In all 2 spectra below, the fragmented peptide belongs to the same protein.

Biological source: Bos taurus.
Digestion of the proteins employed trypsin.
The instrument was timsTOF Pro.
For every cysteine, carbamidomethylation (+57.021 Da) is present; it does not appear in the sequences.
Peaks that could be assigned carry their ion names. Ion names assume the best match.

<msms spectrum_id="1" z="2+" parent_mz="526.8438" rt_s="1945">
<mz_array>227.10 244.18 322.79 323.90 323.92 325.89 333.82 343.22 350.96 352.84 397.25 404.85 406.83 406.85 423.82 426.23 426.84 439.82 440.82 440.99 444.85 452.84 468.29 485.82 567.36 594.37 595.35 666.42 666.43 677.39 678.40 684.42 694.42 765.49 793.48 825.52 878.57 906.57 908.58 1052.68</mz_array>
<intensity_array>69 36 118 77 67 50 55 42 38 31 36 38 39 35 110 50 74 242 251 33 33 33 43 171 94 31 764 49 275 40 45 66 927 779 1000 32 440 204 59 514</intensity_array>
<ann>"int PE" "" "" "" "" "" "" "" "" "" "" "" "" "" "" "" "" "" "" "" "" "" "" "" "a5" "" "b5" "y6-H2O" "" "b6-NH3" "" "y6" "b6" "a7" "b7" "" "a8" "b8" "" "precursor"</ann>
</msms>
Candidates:
* VLRPEVVLK, 99%

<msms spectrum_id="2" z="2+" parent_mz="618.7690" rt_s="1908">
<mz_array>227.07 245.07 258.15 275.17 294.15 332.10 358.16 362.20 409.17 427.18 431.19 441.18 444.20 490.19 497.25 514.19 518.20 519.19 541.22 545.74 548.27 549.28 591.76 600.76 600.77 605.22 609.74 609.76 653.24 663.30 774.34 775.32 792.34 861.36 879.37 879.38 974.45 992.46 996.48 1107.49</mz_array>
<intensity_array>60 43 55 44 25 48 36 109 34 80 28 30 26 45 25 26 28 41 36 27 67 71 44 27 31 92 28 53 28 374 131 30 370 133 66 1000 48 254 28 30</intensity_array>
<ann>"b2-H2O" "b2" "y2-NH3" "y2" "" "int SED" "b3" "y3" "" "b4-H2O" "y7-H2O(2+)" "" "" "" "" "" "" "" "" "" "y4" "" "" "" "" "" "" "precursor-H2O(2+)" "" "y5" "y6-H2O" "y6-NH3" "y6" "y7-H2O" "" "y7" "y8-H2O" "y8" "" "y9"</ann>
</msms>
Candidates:
* EDLSEDWSQK, 99%

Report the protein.
NLR family pyrin domain containing 8 (NLRP8, E1BL33).

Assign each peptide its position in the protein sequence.
EDLSEDWSQK (302-311), VLRPEVVLK (1012-1020).

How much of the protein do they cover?
A total of 19 of 1061 residues (2%).